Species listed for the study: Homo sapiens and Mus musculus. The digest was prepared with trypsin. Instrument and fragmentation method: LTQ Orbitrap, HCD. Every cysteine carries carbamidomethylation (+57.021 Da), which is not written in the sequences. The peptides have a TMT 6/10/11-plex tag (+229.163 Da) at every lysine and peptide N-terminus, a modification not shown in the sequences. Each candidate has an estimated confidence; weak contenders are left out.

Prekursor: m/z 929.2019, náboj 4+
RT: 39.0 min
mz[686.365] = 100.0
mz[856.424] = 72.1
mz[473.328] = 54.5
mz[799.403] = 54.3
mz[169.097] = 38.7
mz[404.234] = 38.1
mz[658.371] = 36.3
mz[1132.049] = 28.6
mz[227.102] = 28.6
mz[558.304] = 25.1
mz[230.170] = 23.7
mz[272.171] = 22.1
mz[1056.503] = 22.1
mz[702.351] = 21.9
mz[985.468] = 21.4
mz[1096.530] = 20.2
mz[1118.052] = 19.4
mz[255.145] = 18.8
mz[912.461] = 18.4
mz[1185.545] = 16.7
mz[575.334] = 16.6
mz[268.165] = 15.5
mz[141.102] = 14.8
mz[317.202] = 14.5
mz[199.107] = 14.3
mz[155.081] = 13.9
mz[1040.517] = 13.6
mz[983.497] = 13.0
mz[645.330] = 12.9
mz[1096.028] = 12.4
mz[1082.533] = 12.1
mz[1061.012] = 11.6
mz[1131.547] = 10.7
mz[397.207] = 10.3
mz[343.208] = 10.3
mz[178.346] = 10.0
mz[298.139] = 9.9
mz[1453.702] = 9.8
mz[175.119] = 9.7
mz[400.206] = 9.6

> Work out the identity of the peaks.
* 141.102 = int(AP-CO)
* 155.081 = int(PG)
* 169.097 = int(AP)
* 175.119 = y1
* 199.107 = int(PE-CO)
* 227.102 = int(PE)
* 230.170 = intact tag
* 255.145 = y2-NH3
* 268.165 = int(PAV)
* 272.171 = y2
* 298.139 = int(PEA)
* 317.202 = b1
* 343.208 = y3
* 397.207 = int(PAVE)
* 400.206 = y8^2
* 404.234 = b2
* 558.304 = b4
* 645.330 = y6
* 658.371 = a5
* 686.365 = b5
* 702.351 = y7
* 799.403 = y8
* 856.424 = y9
* 912.461 = b7
* 983.497 = b8
* 985.468 = y10
* 1040.517 = b9
* 1056.503 = y11
* 1096.028 = b20^2
* 1096.530 = y22^2
* 1131.547 = b21^2
* 1185.545 = y12

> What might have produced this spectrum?
- SSPGQPEAGPEGAQERPSQAAPAVEAEGPGSSQAPR: firm